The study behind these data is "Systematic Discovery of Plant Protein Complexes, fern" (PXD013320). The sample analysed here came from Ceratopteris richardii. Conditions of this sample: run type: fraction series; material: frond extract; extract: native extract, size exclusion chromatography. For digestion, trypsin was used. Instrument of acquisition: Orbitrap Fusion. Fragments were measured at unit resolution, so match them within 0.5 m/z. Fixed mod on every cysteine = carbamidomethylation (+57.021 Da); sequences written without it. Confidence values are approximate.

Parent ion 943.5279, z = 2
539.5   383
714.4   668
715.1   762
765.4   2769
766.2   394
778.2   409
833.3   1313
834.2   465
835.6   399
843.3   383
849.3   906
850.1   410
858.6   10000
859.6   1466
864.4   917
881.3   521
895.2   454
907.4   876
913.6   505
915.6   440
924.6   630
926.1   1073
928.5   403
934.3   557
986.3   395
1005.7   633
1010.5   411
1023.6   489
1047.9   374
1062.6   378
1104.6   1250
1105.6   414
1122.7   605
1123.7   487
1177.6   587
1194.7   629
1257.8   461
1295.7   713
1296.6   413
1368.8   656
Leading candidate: GLPPILTALEVQDHNIR
Probability correct: 99%
Modifications: none | Molecular formula: C84H140N24O25 | Mass error: -0.5 ppm | Intensity explained: 53% | Cleavages seen: 6 of 16 | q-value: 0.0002 | Order taken from the database: G1-L6, A8-L9, Q12-D13, H14-R17
Matched peaks: y4 at 539.5, y6-NH3 at 765.4, y6-NH3 isotope at 766.2, y15 2+ or b9-H2O at 858.6, y7-NH3 at 864.4, b10 at 1005.7, y8 at 1010.5, b11 at 1104.6, y10-NH3 at 1177.6, y10 at 1194.7, y11 at 1295.7, y11 isotope at 1296.6